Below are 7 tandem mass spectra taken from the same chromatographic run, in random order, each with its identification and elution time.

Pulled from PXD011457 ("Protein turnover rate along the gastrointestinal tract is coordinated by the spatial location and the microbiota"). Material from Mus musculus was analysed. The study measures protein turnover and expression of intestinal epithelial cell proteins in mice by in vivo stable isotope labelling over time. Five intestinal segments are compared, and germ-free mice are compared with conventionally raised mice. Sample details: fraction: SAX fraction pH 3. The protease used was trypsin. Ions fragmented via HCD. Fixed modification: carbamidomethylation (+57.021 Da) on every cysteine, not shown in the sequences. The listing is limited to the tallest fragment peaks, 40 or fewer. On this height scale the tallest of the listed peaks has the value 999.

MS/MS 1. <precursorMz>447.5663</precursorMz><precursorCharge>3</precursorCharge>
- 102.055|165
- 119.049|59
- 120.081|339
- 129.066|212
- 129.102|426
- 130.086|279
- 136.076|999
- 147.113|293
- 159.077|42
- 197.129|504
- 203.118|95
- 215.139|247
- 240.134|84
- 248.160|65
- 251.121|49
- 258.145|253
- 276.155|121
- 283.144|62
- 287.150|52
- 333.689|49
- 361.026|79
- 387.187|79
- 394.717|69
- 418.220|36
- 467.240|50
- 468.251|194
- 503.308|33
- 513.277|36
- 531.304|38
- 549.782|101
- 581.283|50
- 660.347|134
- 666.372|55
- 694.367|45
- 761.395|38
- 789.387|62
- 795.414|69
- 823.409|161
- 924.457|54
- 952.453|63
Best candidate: EIYFRNLEEK, probability 0.99
Fragment annotation:
a1 102.055
Imm-F 120.081
y1-H2O 129.102
y1-NH3 130.086
Imm-Y 136.076
y1 147.113
a2 215.139
y2-H2O 258.145
y2 276.155
y3-H2O 387.187
y6++ 394.717
internal-FRN 418.220
internal-YFR 467.240
y7++ 468.251
internal-RNLE 513.277
internal-FRNL 531.304
y8++ 549.782
internal-YFRN 581.283
a6 795.414
b6 823.409
Retention time: 35.6 min

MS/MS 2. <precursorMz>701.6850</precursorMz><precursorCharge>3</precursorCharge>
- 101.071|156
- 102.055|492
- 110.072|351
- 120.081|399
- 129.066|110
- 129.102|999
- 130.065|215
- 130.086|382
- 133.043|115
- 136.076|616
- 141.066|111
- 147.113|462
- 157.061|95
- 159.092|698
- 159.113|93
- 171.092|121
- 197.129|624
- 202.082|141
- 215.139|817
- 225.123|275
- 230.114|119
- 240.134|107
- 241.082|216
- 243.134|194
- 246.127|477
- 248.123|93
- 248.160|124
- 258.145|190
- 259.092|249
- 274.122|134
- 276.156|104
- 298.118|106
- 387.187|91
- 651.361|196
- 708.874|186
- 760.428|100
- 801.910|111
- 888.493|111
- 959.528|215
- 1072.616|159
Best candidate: ELEEWDTQLAQRSLQEK, probability 0.99
Fragment annotation:
Imm-Q 101.071
a1 102.055
y1-H2O 129.102
y1-NH3 130.086
y1 147.113
Imm-W 159.092
a2 215.139
b2-H2O 225.123
internal-TQ 230.114
internal-EE-H2O 241.082
b2 243.134
y2-H2O 258.145
internal-EE 259.092
y2 276.156
y3-NH3 387.187
y11++ 651.361
y12++ 708.874
y6 760.428
y13++ 801.910
y7 888.493
y8 959.528
y9 1072.616
Retention time: 57.7 min

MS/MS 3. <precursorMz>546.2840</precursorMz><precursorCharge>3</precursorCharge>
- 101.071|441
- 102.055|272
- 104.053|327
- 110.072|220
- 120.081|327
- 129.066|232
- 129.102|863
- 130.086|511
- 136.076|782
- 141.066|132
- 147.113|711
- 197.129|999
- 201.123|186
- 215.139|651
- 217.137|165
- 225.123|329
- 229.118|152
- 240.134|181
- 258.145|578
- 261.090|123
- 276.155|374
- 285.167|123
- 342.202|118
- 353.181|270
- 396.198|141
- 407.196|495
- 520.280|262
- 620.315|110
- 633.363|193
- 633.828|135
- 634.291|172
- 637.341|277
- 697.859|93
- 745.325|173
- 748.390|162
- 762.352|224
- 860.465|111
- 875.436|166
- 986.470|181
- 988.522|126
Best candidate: ELQQRYADLLMEK, probability 0.99
Fragment annotation:
Imm-Q 101.071
a1 102.055
Imm-M 104.053
y1-H2O 129.102
y1-NH3 130.086
Imm-Y 136.076
y1 147.113
internal-DL-CO 201.123
a2 215.139
b2-H2O 225.123
internal-DL 229.118
y2-H2O 258.145
internal-ME 261.090
y2 276.155
internal-QR 285.167
internal-DLL 342.202
b3-H2O 353.181
y3 407.196
y4 520.280
y5 633.363
y10++ 633.828
b5-H2O 637.341
y11++ 697.859
y6 748.390
b8-H2O 986.470
Retention time: 53.0 min

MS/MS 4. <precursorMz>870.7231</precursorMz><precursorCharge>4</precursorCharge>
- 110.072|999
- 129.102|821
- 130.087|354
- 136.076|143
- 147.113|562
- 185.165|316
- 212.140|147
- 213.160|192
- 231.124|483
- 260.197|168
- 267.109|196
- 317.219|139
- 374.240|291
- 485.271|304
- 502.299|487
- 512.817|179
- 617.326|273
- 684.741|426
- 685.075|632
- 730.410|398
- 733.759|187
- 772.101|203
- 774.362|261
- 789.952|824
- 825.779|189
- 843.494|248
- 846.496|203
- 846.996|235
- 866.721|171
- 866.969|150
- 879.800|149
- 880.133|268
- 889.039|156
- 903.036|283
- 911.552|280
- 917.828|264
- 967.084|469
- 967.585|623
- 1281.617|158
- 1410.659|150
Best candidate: LVVREVATRPLTQDLLKHEDCYILDQGGLK, probability 0.99
Fragment annotation:
Imm-H 110.072
y1-H2O 129.102
y1-NH3 130.087
Imm-Y 136.076
y1 147.113
a2 185.165
b2 213.160
y2 260.197
internal-HE 267.109
y3 317.219
y4 374.240
y5-NH3 485.271
y5 502.299
b9++ 512.817
y6 617.326
y7 730.410
b19+++ 733.759
b20+++ 772.101
y13++ 774.362
b14++ 789.952
y8 843.494
b15++ 846.496
b15++ isotope 846.996
b22+++ 879.800
b22+++ isotope 880.133
b16++ 903.036
b17++ 967.084
b17++ isotope 967.585
y11 1281.617
y12 1410.659
Retention time: 101.5 min

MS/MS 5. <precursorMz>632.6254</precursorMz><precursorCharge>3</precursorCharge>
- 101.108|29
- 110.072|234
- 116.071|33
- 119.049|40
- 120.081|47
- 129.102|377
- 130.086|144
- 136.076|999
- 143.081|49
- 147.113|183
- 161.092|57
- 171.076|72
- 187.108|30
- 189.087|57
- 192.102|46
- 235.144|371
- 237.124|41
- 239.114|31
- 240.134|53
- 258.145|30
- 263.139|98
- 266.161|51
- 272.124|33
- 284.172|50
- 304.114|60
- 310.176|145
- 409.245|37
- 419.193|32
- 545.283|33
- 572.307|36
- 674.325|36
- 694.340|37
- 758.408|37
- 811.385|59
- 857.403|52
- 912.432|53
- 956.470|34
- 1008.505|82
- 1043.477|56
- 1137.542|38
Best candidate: VYTSTSDVMTHENFHK, probability 0.99
Fragment annotation:
Imm-K 101.108
Imm-H 110.072
Imm-F 120.081
y1-H2O 129.102
y1-NH3 130.086
Imm-Y 136.076
y1 147.113
internal-TS-CO 161.092
internal-TS-H2O 171.076
internal-TS 189.087
a2 235.144
internal-TH 239.114
b2 263.139
y2-H2O 266.161
y2 284.172
internal-TSD 304.114
y4 545.283
y5 674.325
y6 811.385
y7 912.432
y8 1043.477
Looks chimeric with: KESYSVYVYK (2+, m/z 633.33): b2 258.145, y2 310.176, y3 409.245, y4 572.307, b6 694.340, y6 758.408, b7 857.403, b8 956.470, y8 1008.505, y9 1137.542
Retention time: 25.6 min

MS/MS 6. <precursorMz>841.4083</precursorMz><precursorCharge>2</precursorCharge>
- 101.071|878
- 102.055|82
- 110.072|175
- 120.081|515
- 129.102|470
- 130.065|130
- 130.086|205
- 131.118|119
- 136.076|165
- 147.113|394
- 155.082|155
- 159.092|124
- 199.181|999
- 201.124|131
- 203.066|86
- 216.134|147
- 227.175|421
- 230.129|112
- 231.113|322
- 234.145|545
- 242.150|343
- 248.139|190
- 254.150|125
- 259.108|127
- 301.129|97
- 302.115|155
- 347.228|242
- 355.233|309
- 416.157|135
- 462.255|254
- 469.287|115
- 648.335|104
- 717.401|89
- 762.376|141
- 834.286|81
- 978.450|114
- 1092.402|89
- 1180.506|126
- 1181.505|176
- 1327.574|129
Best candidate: ILQFSDSENWDISK, probability 0.99
Fragment annotation:
Imm-Q 101.071
Imm-E 102.055
Imm-F 120.081
y1-H2O 129.102
y1-NH3 130.086
y1 147.113
Imm-W 159.092
a2 199.181
internal-IS 201.124
internal-SD 203.066
y2-H2O 216.134
b2 227.175
y2 234.145
internal-LQ 242.150
internal-NW 301.129
internal-WD 302.115
y3 347.228
b3 355.233
internal-NWD 416.157
y4 462.255
y5 648.335
y6 762.376
y8 978.450
y10 1180.506
y10 isotope 1181.505
y11 1327.574
Retention time: 74.0 min

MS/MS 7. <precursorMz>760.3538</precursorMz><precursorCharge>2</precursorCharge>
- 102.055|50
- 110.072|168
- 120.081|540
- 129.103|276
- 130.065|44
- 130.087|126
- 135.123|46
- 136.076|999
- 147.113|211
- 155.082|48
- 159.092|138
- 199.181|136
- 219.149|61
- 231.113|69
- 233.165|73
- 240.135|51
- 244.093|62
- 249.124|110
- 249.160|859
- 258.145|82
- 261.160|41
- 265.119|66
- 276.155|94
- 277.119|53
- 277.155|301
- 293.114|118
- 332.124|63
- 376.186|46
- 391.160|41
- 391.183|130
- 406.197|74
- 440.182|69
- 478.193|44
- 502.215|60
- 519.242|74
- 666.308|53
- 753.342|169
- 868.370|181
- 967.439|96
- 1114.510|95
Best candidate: LYEFVDSFQDEK, probability 0.99
Fragment annotation:
Imm-E 102.055
Imm-F 120.081
y1-H2O 129.103
y1-NH3 130.087
Imm-Y 136.076
y1 147.113
internal-QD 244.093
internal-EF-CO 249.124
a2 249.160
y2-H2O 258.145
internal-YE-CO 265.119
y2 276.155
internal-EF 277.119
b2 277.155
internal-YE 293.114
internal-EFV 376.186
internal-FQD 391.160
y3 391.183
b3 406.197
internal-YEF 440.182
internal-DSFQ 478.193
y4-NH3 502.215
y4 519.242
y5 666.308
y6 753.342
y7 868.370
y8 967.439
y9 1114.510
Retention time: 66.6 min